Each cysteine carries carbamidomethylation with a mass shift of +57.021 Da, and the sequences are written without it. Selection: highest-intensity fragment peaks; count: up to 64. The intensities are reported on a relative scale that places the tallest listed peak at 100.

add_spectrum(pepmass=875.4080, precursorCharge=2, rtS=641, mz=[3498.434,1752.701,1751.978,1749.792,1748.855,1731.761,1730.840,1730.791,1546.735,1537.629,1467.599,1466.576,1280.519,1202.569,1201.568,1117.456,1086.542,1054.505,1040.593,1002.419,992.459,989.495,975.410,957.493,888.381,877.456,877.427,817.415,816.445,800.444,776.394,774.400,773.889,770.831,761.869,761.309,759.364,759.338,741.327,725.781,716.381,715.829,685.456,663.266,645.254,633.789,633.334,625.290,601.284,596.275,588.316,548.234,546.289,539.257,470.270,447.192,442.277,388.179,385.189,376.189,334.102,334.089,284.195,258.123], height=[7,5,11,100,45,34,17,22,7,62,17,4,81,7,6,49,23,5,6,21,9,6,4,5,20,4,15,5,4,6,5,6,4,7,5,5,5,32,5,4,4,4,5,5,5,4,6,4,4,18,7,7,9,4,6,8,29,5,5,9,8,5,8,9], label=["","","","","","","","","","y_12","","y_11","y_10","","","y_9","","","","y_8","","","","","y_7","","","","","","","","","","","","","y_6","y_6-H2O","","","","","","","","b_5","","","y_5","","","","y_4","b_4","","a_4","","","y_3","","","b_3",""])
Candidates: {"LVAWYDNEYGYSNR": "90%"}
Mods: none
Error: +12.6 ppm
Share of listed intensity explained: 41%
Backbone bonds with an ion: 10 of 13
Source protein: Glyceraldehyde-3-phosphate dehydrogenase, testis-specific (Gapdhs, Q64467)
Location: 414-427
Order not fixed by the main ion series: L1-V2, S12-R14

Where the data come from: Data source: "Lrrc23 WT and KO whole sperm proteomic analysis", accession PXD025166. The sample originates from Mus musculus. Sample details: material: sperm; genotype: wild type; extract: urea lysate, trypsin digest. The protease used was trypsin. The measurements were made on timsTOF Pro.